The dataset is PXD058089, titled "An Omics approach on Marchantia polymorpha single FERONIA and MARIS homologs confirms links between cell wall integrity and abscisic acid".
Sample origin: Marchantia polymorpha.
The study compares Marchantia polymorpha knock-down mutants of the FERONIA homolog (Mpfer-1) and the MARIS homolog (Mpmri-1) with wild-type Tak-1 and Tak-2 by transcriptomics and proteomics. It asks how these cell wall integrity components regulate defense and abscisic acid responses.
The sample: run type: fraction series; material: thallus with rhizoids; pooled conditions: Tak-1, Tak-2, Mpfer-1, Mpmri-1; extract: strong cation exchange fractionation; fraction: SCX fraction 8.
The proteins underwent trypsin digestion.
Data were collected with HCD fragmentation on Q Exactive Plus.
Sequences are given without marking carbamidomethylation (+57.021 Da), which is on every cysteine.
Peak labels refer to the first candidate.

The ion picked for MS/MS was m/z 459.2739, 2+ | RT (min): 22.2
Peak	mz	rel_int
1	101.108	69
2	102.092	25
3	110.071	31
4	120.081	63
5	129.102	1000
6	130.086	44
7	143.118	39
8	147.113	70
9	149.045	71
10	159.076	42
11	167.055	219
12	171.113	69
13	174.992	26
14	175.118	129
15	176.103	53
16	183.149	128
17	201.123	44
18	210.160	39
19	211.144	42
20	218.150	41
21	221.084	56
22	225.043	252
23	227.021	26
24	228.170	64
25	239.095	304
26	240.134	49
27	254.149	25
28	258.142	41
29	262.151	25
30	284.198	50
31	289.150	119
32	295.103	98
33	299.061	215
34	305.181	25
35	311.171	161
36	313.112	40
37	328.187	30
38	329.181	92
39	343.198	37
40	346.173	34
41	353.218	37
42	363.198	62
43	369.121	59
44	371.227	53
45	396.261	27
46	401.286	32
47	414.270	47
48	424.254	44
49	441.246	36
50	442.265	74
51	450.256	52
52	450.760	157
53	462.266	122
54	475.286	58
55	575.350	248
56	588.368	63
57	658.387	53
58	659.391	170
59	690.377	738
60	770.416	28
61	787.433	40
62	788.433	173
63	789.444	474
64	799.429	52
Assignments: y1+ +R 175.118 | y2+ +S 262.151 | y3+ +T 363.198 | y4+ +V 462.266 | y5+ +L 575.350 | y6+ +D 690.377 | y7+ +V 789.444 | b2+ +KV 228.170 | b3+ +D 343.198 | y3-NH3+ 346.173 | b2-H2O+ 210.160 | b2-NH3+ 211.144 | a1+ 101.108 | parent-NH3++ 450.760 | int(VDL) 328.187
Proposed peptide: KVDLVTSR [99%]
PTMs: none
Elemental formula: C39H72N12O13
Error: -1.0 ppm
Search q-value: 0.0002
Taxon: Marchantia polymorpha